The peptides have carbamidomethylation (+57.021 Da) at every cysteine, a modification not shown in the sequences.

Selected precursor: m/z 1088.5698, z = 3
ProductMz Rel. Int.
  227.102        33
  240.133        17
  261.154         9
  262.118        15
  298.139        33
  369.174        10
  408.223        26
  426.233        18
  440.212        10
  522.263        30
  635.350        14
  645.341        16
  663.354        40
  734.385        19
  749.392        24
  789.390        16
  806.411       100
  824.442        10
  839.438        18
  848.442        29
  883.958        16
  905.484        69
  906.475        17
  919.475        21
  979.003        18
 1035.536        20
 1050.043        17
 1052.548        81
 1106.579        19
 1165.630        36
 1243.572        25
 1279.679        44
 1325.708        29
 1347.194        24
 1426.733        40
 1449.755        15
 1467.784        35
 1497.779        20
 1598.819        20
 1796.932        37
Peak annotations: 227.10 (internal PE) | 240.13 (b3) | 261.15 (y2) | 262.12 (internal FN) | 298.14 (internal APE) | 369.17 (b4) | 408.22 (y3) | 426.23 (internal PEAK) | 440.21 (b5) | 522.26 (y4) | 635.35 (y5) | 734.39 (b14^2) | 749.39 (y6) | 789.39 (y7-NH3) | 806.41 (y7) | 824.44 (b16-H2O^2) | 883.96 (b17^2) | 905.48 (y8) | 919.48 (b18^2) | 1035.54 (y9-NH3) | 1050.04 (b20^2) | 1052.55 (y9) | 1106.58 (b21^2) | 1165.63 (y10) | 1279.68 (y11) | 1426.73 (y12) | 1449.76 (b14-H2O) | 1467.78 (b14) | 1497.78 (y13) | 1598.82 (y14) | 1796.93 (y16)
Proposed peptides: {"AAPEAKKQKVEGTEPTTAFNLFVGNLNFNK": "almost certain"}
Modified residues: none
Molecular formula: C147H231N39O45
Calculated mass: 3262.6986 Da
Mass error: -3.4 ppm
Intensity explained: 80%
Organism: Homo sapiens
Neutral mass: 3262.688 Da

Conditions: The sample analysed here came from Homo sapiens. Sample details: clinical group: rheumatoid arthritis; material: CD14+ monocytes; method: LC-MS/MS Q Exactive. The proteins had been digested by trypsin. Fragmentation was carried out by HCD.